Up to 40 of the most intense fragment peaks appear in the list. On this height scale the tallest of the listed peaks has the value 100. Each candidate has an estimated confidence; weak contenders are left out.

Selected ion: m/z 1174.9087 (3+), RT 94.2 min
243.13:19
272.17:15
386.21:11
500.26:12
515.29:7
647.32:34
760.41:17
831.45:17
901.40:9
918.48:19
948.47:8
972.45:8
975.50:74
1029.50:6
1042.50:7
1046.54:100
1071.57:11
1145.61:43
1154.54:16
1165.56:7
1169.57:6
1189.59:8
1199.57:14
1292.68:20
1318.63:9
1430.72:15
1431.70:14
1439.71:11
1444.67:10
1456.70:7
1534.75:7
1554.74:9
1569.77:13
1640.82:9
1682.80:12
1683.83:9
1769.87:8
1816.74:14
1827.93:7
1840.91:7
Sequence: LEVDGGC[+71.0371]GVANIKEIAEAGADM[+15.9949]FVAGSAIFNNPR [0.65]
Observed mass: 3521.704 Da
Identified fragments:
272.17 → y2
386.21 → y3
500.26 → y4
647.32 → y5
760.41 → y6
831.45 → y7
918.48 → y8
975.50 → y9
1046.54 → y10
1145.61 → y11
1292.68 → y12
1439.71 → y13
1554.74 → y14
1682.80 → y16
243.13 → b2
901.40 → b9
972.45 → b10
1199.57 → b12
1456.70 → b14
1640.82 → b16
1769.87 → b17
1840.91 → b18
1042.50 → b21++
1029.50 → y10-NH3

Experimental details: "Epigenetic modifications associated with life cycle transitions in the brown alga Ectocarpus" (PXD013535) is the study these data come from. Organism of origin: Ectocarpus siliculosus. Recorded for this sample: strain: Ec32; material: histones from isolated nuclei; extract: acid-extracted histones, SDS-PAGE gel band, protease digest. Protein digestion was performed with trypsin. The instrument in this experiment was Q Exactive HF-X; ions were fragmented by HCD.